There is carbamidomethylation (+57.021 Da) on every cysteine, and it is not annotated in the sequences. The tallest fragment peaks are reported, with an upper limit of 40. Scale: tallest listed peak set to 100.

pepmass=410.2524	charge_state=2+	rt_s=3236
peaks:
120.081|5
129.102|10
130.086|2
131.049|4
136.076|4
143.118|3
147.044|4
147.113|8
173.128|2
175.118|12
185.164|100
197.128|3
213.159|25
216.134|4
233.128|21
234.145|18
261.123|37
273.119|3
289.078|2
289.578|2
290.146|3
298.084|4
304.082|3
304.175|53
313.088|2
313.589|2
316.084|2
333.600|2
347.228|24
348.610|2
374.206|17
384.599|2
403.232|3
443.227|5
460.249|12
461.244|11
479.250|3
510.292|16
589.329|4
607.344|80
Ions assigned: 147.113 y1 +K, 234.145 y2 +S, 347.228 y3 +L, 510.292 y4 +Y, 607.344 y5 +P, 304.175 y5++, 213.159 b2 +LV, 129.102 y1-H2O, 130.086 y1-NH3, 216.134 y2-H2O, 589.329 y5-H2O, 185.164 a2, 197.128 VP internal, 233.128 PY-CO internal, 261.123 PY internal, 374.206 PYL internal, 136.076 imm. Y
Best hit: LVPYLSK [98%]
PTMs: none
Theoretical neutral mass: 818.4902 Da
Intensity explained: 82%
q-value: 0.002
Species: Marchantia polymorpha
Measured neutral mass: 818.490 Da
Residues whose order the peaks leave open: L1-V2

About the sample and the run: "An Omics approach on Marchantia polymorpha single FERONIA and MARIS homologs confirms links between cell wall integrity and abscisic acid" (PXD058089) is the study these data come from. Sample species: Marchantia polymorpha. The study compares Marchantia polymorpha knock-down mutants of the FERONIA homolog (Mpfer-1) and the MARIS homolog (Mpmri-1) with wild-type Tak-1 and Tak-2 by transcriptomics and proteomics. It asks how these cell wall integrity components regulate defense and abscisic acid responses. Experimental condition: run type: fraction series; material: thallus with rhizoids; pooled conditions: Tak-1, Tak-2, Mpfer-1, Mpmri-1; extract: strong cation exchange fractionation; fraction: SCX fraction 6. Proteins were digested with trypsin. Note that the data were acquired on Q Exactive Plus with HCD fragmentation.